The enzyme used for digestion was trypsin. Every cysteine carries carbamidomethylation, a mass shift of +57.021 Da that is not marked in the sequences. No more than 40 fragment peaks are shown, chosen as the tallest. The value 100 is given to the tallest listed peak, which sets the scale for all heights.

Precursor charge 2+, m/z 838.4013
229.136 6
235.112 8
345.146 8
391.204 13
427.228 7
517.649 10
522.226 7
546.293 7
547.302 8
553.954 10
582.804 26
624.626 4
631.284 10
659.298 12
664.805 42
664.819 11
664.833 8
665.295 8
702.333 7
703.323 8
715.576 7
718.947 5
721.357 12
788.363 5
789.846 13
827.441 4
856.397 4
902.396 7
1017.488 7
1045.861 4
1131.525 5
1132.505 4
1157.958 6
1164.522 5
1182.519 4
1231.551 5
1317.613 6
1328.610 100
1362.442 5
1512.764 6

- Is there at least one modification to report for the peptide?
  Yes, this peptide has phosphorylation on Y11.

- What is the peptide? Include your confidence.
  YAIPTIDAEAY(+79.97)AIGK
Reliability: 99%

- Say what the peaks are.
  b2 at 235.112; b4-H2O at 427.228; b5 at 546.293; y5 at 631.284; y12^2 at 664.805; y6 at 702.333; y13^2 at 721.357; b8-H2O at 827.441; y8 at 902.396; y11 at 1231.551; y12 at 1328.610; y14 at 1512.764

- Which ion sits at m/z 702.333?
  Peak at m/z 702.333, assigned y6: the last 6 residues (AYAIGK), charge 1+.

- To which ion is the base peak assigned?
  It is y12 at m/z 1328.610: the last 12 residues (PTIDAEAYAIGK), charge 1+.

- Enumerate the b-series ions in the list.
  b2 and b5.

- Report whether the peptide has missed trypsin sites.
  It has none.